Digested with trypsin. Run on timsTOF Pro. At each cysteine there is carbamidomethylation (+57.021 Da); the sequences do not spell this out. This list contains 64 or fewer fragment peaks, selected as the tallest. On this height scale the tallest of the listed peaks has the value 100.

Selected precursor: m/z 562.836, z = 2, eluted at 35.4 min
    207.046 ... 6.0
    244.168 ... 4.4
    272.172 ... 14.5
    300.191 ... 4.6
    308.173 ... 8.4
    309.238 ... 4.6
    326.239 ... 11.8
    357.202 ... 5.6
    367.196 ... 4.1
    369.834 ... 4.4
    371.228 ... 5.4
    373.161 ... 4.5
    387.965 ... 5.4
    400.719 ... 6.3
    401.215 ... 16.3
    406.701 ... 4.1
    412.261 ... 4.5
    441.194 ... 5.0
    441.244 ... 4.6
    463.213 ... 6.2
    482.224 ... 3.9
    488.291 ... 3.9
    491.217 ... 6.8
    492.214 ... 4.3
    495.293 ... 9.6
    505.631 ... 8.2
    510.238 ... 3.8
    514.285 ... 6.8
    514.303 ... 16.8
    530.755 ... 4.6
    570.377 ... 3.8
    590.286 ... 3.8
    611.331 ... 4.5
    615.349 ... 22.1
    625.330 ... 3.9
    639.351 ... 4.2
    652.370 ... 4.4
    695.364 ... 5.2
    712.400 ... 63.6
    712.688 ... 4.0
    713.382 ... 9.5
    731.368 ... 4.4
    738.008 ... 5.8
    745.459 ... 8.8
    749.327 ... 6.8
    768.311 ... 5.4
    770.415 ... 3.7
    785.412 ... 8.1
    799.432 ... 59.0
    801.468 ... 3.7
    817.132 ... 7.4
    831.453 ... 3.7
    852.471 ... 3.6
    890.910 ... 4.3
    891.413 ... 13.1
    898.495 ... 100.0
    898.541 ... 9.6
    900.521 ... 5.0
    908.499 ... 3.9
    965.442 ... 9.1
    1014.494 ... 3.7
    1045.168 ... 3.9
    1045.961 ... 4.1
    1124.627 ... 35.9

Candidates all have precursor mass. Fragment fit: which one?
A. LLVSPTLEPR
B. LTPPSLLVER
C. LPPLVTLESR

Option A: LLVSPTLEPR. A count of matched b and y ions gives 9 for A, 0 for B and 0 for C.

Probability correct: 99%
Interpreted peaks:
272.172 y2
401.215 y3
514.303 y4
615.349 y5
308.173 y5 2+
712.400 y6
799.432 y7
898.495 y8
326.239 b3
695.364 y6-NH3
441.244 y8-NH3 2+
300.191 LVS internal